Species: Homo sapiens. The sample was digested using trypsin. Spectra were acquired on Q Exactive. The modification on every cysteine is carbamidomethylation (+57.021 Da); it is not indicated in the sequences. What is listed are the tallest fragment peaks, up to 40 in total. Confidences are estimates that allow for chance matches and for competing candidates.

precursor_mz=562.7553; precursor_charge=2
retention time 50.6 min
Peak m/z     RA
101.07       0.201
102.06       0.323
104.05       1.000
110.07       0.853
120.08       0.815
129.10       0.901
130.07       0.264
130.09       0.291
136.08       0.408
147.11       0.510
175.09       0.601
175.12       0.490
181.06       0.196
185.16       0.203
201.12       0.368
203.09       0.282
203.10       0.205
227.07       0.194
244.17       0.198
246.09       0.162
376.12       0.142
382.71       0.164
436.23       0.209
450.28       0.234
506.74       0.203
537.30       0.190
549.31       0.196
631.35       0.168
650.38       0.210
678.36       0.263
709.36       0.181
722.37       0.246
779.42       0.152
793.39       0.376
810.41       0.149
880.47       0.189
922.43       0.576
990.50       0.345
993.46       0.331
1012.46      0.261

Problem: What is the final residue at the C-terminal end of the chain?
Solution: Arginine, i.e. R.

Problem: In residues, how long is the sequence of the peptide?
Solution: A total of 9 residues.

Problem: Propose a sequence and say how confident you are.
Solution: MAEDELFNR
Match probability: 0.99

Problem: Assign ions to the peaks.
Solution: [(175.12, "y1"), (436.23, "y3"), (549.31, "y4"), (678.36, "y5"), (793.39, "y6"), (922.43, "y7"), (993.46, "y8"), (203.09, "b2"), (175.09, "a2"), (102.06, "Imm-E"), (104.05, "Imm-M"), (120.08, "Imm-F")]